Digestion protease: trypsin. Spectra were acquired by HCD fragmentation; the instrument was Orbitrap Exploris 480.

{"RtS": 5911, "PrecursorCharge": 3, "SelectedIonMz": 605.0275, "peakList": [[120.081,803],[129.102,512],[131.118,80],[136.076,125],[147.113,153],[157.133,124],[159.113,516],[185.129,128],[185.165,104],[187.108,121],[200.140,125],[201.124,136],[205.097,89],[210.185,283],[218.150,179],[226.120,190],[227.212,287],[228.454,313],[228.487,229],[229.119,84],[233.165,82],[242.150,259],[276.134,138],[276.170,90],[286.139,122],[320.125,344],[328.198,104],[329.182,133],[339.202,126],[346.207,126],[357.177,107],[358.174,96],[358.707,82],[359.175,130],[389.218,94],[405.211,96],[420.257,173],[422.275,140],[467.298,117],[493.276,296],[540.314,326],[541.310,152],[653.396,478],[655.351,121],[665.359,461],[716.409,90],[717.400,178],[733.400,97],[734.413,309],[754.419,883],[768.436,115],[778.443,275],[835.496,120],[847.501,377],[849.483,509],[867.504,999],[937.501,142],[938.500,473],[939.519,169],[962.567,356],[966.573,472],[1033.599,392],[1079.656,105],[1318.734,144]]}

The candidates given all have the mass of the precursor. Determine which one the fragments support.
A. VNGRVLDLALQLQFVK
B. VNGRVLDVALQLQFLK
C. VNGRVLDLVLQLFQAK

Answer: C

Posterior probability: 99%
Peak assignments: 867.504 = b8 | 754.419 = b7 | 120.081 = imm(F) | 129.102 = y1-H2O | 849.483 = b8-H2O | 966.573 = b9 | 847.501 = y7 | 734.413 = y6 | 493.276 = y4 | 218.150 = y2 | 717.400 = y6-NH3 | 147.113 = y1 | 201.124 = y2-NH3 | 329.182 = y3-NH3 | 346.207 = y3 | 200.140 = y2-H2O | 1079.656 = b10 | 328.198 = y3-H2O | 389.218 = int. QLF
Another precursor seems to contribute: SVKPQILSVFGDIALAIGGEFKK (4+, m/z 605.10): 187.108 = b2 | 422.275 = y3 | 540.314 = b5 | 653.396 = b6 | 665.359 = y6 | 778.443 = y7 | 962.567 = y9 | 1033.599 = y10 | 1318.734 = y13